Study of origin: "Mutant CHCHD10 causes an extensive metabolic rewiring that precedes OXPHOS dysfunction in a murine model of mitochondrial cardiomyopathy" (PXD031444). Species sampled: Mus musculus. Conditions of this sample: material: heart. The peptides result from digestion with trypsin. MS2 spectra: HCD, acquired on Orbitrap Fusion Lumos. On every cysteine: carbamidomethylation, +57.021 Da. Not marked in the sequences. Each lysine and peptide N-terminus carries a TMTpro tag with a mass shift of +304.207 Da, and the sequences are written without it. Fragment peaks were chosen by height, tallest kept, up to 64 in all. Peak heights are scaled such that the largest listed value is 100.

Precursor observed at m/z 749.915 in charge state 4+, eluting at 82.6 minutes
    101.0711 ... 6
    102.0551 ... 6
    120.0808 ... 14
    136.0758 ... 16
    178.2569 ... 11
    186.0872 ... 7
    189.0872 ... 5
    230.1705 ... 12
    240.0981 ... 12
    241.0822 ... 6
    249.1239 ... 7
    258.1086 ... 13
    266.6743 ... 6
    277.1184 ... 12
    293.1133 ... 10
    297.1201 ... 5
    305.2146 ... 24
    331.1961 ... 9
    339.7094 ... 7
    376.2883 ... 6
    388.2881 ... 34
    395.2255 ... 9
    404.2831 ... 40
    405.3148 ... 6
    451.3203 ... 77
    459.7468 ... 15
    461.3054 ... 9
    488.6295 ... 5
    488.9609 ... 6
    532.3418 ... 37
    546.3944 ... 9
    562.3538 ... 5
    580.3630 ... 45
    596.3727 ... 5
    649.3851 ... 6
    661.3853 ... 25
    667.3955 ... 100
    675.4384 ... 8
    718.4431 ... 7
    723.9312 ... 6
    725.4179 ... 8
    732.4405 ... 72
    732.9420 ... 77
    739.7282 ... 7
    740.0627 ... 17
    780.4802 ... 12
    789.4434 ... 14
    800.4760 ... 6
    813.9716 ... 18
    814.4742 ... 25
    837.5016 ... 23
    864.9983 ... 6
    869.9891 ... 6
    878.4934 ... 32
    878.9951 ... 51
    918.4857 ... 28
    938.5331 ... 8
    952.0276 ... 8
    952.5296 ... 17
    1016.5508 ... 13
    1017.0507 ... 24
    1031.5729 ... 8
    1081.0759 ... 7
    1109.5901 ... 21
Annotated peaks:
y1 +K	451.3203
y2 +E	580.3630
y3 +S	667.3955
y4 +L	780.4802
y5 +G	837.5016
b1 +V	404.2831
b2 +Q	532.3418
b3 +E	661.3853
b4 +Q	789.4434
b5 +E	918.4857
b6 +L	1031.5729
b7++ +K	732.4405
b8++ +Y	813.9716
b9++ +E	878.4934
b10++ +F	952.0276
b11++ +E	1016.5508
y2-H2O	562.3538
y3-H2O	649.3851
b7-NH3++	723.9312
a1	376.2883
internal QG	186.0872
internal QE-H2O	240.0981
internal EF-CO	249.1239
internal QE	258.1086
internal EF	277.1184
internal YE	293.1133
internal LK	546.3944
internal KY	596.3727
internal ELK	675.4384
internal KYE	725.4179
Imm-Q	101.0711
Imm-E	102.0551
Imm-F	120.0808
Imm-Y	136.0758
tag ion	305.2146
b7++ isotope	732.9420
b8++ isotope	814.4742
b9++ isotope	878.9951
b10++ isotope	952.5296
b11++ isotope	1017.0507
Best hit: VQEQELKYEFEQGLSEK, probability 99%
Modified residues: only the fixed ones | Formula: C116[13C]21H217N25[15N]6O42 | Calculated monoisotopic mass: 2995.6324 Da | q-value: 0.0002 | Organism: Mus musculus | Measured neutral mass: 2995.631 Da | Stretches of unproven order: none